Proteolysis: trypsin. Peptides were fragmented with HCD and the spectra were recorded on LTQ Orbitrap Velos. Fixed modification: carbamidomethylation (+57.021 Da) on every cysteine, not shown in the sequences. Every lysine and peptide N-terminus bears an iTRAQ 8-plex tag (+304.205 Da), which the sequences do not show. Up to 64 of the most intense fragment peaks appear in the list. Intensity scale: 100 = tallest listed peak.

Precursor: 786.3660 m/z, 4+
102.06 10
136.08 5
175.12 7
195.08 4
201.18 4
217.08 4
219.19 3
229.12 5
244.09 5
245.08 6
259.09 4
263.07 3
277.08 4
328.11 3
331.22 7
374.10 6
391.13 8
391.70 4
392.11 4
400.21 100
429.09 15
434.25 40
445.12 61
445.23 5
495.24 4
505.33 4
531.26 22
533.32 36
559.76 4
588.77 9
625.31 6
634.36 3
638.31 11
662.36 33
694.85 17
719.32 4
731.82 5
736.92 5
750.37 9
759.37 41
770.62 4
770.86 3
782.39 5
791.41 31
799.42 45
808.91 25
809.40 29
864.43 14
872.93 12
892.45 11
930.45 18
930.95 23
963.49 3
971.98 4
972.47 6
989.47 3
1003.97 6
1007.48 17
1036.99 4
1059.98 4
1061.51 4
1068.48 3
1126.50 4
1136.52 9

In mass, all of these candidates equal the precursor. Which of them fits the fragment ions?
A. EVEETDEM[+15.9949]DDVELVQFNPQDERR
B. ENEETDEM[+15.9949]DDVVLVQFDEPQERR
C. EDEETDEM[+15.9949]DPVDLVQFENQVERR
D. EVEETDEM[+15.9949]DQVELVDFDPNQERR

D
Matched fragment ions of the b and y series: 15 for A, 3 for B, 4 for C and 22 for D.

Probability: 0.99
Annotated peaks:
- imm(E), 102.06
- y1, 175.12
- internal TD, 217.08
- internal VE, 229.12
- internal DQ, 244.09
- internal DE, 245.08
- internal EE, 259.09
- internal M[+15.9949]D, 263.07
- internal EM[+15.9949], 277.08
- y2, 331.22
- internal DEM[+15.9949]-H2O, 374.10
- internal M[+15.9949]DQ, 391.13
- y6-NH3++, 391.70
- internal DEM[+15.9949], 392.11
- y6++, 400.21
- b1, 434.25
- a2, 505.33
- y8++, 531.26
- b2, 533.32
- y9++, 588.77
- internal PNQER, 625.31
- y10++, 638.31
- b3, 662.36
- y11++, 694.85
- y12-H2O++, 750.37
- y12++, 759.37
- y6-NH3, 782.39
- b4, 791.41
- y6, 799.42
- y13++, 808.91
- y13++ isotope, 809.40
- y14-NH3++, 864.43
- y14++, 872.93
- b5, 892.45
- y15++, 930.45
- y15++ isotope, 930.95
- y16-CH4SO++, 971.98
- y16-CH4SO++ isotope, 972.47
- b6-H2O, 989.47
- y16++, 1003.97
- b6, 1007.48
- y17-NH3++, 1059.98
- y8, 1061.51
- y17++, 1068.48
- b7, 1136.52